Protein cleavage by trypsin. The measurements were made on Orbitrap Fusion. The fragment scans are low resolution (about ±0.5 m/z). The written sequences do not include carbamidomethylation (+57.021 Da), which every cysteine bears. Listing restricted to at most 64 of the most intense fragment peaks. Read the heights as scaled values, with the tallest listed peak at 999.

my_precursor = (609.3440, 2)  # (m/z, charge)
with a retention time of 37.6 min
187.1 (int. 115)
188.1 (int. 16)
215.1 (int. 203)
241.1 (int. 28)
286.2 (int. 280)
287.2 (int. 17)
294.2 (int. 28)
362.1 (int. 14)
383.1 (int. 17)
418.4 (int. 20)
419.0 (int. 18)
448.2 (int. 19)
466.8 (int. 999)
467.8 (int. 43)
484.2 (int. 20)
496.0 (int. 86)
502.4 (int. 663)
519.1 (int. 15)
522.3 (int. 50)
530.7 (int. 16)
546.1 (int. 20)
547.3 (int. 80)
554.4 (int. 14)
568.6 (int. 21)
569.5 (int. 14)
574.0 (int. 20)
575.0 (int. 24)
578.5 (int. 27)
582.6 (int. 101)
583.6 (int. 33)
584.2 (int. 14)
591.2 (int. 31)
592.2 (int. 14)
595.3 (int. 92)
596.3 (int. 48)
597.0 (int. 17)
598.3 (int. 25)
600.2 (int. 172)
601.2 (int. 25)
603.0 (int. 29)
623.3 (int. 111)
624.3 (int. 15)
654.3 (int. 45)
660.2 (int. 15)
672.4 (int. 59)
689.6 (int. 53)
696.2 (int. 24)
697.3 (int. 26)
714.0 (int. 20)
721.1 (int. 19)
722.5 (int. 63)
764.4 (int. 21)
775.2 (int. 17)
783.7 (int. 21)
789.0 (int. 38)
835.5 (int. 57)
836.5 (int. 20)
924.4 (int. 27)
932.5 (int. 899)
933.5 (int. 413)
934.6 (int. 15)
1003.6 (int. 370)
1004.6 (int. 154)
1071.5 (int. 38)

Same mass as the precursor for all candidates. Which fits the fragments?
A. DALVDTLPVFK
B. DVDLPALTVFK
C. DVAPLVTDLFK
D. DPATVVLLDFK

The answer is C, DVAPLVTDLFK.

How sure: 0.99
Peak annotations: {"a2": 187.1, "b2": 215.1, "b3": 286.2, "y2": 294.2, "y8^2": 466.8, "y9^2": 502.4, "y4": 522.3, "b6": 595.3, "b6 isotope": 596.3, "precursor-H2O^2": 600.2, "y5": 623.3, "y5 isotope": 624.3, "b7": 696.2, "y6": 722.5, "y7": 835.5, "y7 isotope": 836.5, "b9": 924.4, "y8": 932.5, "y8 isotope": 933.5, "y9": 1003.6, "y9 isotope": 1004.6, "b10": 1071.5}